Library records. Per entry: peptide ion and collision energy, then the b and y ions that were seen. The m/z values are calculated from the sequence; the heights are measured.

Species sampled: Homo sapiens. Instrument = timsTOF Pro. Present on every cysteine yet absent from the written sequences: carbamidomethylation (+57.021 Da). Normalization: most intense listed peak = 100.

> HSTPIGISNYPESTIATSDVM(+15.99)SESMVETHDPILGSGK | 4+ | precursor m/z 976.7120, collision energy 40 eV
353.698; 61% "b7(2+)"
423.199; 80% "b4"
461.272; 40% "y5"
512.775; 100% "y10(2+)"
535.767; 71% "b10(2+)"
536.283; 48% "b5"
584.293; 44% "b11(2+)"
593.304; 11% "b6"
648.815; 39% "b12(2+)"
671.409; 33% "y7"
706.388; 40% "b7"
735.867; 84% "y14(2+)"
742.854; 47% "b14(2+)"
793.420; 61% "b8"
907.463; 33% "b9"
923.495; 46% "y9"
966.956; 87% "y18(2+)"
986.468; 20% "b19(2+)"
1024.469; 9% "y19(2+)"
1024.542; 45% "y10"
1067.985; 29% "y20(2+)"
1070.526; 32% "b10"
1118.509; 80% "y21(2+)"
1154.028; 54% "y22(2+)"
1210.570; 68% "y23(2+)"
1252.653; 11% "y12"
1417.657; 21% "y27(2+)"
1484.702; 21% "b14"

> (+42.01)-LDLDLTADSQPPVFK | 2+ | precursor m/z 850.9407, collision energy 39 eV
271.129; 31% "b2"
294.181; 27% "y2"
384.213; 16% "b3"
490.302; 21% "y4"
499.240; 100% "b4"
587.355; 40% "y5"
612.324; 20% "b5"
713.372; 15% "b6"
715.414; 14% "y6"
784.409; 15% "b7"
802.446; 15% "y7"
899.436; 7% "b8"
917.473; 25% "y8"
986.468; 14% "b9"
988.510; 18% "y9"
1089.557; 21% "y10"
1114.526; 7% "b10"
1202.642; 10% "y11"
1308.632; 3% "b12"
1317.668; 3% "y12"

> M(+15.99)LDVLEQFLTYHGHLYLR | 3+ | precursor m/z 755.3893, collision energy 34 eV
261.127; 57% "b2"
376.154; 54% "b3"
448.248; 32% "y7(2+)"
451.266; 32% "y3"
475.222; 30% "b4"
529.780; 38% "y8(2+)"
564.350; 40% "y4"
580.304; 16% "y9(2+)"
588.306; 23% "b5"
636.846; 100% "y10(2+)"
701.409; 23% "y5"
710.380; 19% "y11(2+)"
717.349; 19% "b6"
758.431; 16% "y6"
774.410; 40% "y12(2+)"
838.931; 32% "y13(2+)"
845.407; 22% "b7"
895.473; 39% "y14(2+)"
895.490; 28% "y7"
945.007; 38% "y15(2+)"
1002.521; 45% "y16(2+)"
1058.553; 31% "y8"
1105.560; 5% "b9"
1159.601; 19% "y9"

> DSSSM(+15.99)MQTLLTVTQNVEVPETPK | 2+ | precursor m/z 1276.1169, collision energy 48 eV
244.166; 19% "y2"
345.213; 18% "y3"
474.256; 18% "y4"
571.309; 100% "y5"
655.206; 15% "b6"
670.377; 17% "y6"
783.265; 14% "b7"
799.420; 7% "y7"
884.312; 3% "b8"
898.488; 7% "y8"
997.396; 12% "b9"
1012.531; 12% "y9"
1110.481; 4% "b10"
1140.589; 3% "y10"
1211.528; 15% "b11"
1241.637; 10% "y11"
1340.706; 3% "y12"
1441.753; 12% "y13"
1539.703; 6% "b14"
1554.837; 3% "y14"

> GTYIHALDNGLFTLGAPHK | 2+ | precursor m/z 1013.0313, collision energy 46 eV
284.172; 41% "y2"
322.140; 37% "b3"
381.224; 100% "y3"
435.224; 43% "b4"
452.262; 71% "y4"
509.283; 54% "y5"
572.283; 66% "b5"
622.367; 60% "y6"
643.320; 60% "b6"
723.415; 20% "y7"
756.404; 18% "b7"
870.483; 45% "y8"
871.431; 50% "b8"
985.474; 9% "b9"
1040.589; 24% "y10"
1042.495; 21% "b10"
1154.632; 18% "y11"
1155.579; 20% "b11"
1269.659; 31% "y12"
1453.780; 21% "y14"

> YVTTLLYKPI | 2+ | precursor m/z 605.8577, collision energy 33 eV
229.155; 31% "y2"
357.250; 63% "y3"
364.187; 54% "b3"
465.234; 58% "b4"
520.313; 100% "y4"
633.397; 12% "y5"
691.403; 14% "b6"
746.481; 34% "y6"
948.576; 12% "y8"

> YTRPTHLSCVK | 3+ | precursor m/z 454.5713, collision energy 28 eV
246.181; 39% "y2"
265.118; 20% "b2"
372.197; 23% "y6(2+)"
378.693; 71% "b6(2+)"
406.212; 23% "y3"
421.219; 50% "b3"
422.721; 35% "y7(2+)"
435.235; 34% "b7(2+)"
471.247; 24% "y8(2+)"
478.751; 27% "b8(2+)"
493.244; 91% "y4"
518.272; 26% "b4"
549.298; 12% "y9(2+)"
558.766; 28% "b9(2+)"
599.822; 32% "y10(2+)"
606.328; 34% "y5"
608.301; 13% "b10(2+)"
619.320; 98% "b5"
743.387; 22% "y6"
756.379; 100% "b6"
869.463; 12% "b7"
941.487; 5% "y8"
956.495; 26% "b8"

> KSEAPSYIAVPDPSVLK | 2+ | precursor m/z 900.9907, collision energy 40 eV
260.197; 13% "y2"
345.177; 30% "b3"
359.265; 20% "y3"
416.214; 56% "b4"
446.297; 35% "y4"
513.267; 17% "b5"
543.350; 100% "y5"
600.299; 21% "b6"
658.377; 5% "y6"
755.430; 53% "y7"
763.362; 23% "b7"
854.498; 24% "y8"
876.446; 24% "b8"
925.535; 22% "y9"
947.483; 20% "b9"
1038.619; 32% "y10"
1046.552; 39% "b10"
1143.604; 31% "b11"
1258.631; 21% "b12"
1385.767; 29% "y13"
1456.805; 20% "y14"

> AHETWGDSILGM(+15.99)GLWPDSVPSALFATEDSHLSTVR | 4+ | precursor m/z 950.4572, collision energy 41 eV
288.179; 29% "y5(2+)"
338.146; 46% "b3"
356.709; 34% "y6(2+)"
375.235; 29% "y3"
439.194; 49% "b4"
457.738; 62% "y8(2+)"
462.267; 25% "y4"
575.351; 18% "y5"
584.275; 40% "b11(2+)"
625.273; 39% "b5"
657.793; 56% "b12(2+)"
682.294; 19% "b6"
686.304; 55% "b13(2+)"
712.410; 45% "y6"
738.378; 59% "y13(2+)"
797.321; 34% "b7"
799.442; 40% "y7"
817.413; 41% "y15(2+)"
835.885; 34% "b15(2+)"
865.939; 68% "y16(2+)"
884.353; 30% "b8"
914.469; 32% "y8"
915.473; 33% "y17(2+)"
958.989; 18% "y18(2+)"
997.437; 32% "b9"
1016.503; 33% "y19(2+)"
1043.512; 23% "y9"
1065.029; 100% "y20(2+)"
1110.521; 13% "b10"
1144.559; 18% "y10"
1158.069; 44% "y21(2+)"
1167.543; 34% "b11"
1215.596; 17% "y11"
1243.122; 16% "y23(2+)"
1314.578; 8% "b12"
1371.600; 9% "b13"
1401.692; 27% "y26(2+)"
1484.684; 24% "b14"

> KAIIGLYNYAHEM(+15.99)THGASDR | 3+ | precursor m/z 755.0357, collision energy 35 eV
313.223; 68% "b3"
377.178; 47% "y3"
426.307; 85% "b4"
437.263; 54% "b8(2+)"
445.693; 54% "y8(2+)"
448.215; 58% "y4"
483.329; 29% "b5"
505.237; 68% "y5"
510.214; 28% "y9(2+)"
578.744; 47% "y10(2+)"
596.413; 26% "b6"
614.262; 77% "y11(2+)"
642.295; 69% "y6"
687.364; 46% "b12(2+)"
695.794; 53% "y12(2+)"
743.343; 43% "y7"
752.815; 94% "y13(2+)"
759.476; 49% "b7"
811.406; 21% "b14(2+)"
834.347; 88% "y14(2+)"
873.519; 38% "b8"
890.378; 76% "y8"
890.889; 60% "y15(2+)"
908.446; 25% "b16(2+)"
919.400; 100% "y16(2+)"
943.965; 92% "b17(2+)"
975.942; 46% "y17(2+)"
987.481; 43% "b18(2+)"
1019.421; 46% "y9"
1032.484; 45% "y18(2+)"
1044.994; 31% "b19(2+)"
1068.002; 56% "y19(2+)"
1156.480; 46% "y10"

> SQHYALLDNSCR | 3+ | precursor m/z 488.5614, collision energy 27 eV
294.132; 33% "b5(2+)"
335.150; 40% "y2"
350.674; 58% "b6(2+)"
353.157; 54% "b3"
422.182; 100% "y3"
516.220; 68% "b4"
536.225; 60% "y4"
587.257; 77% "b5"
651.252; 79% "y5"
700.341; 51% "b6"
764.336; 45% "y6"
813.425; 17% "b7"
928.452; 47% "b8"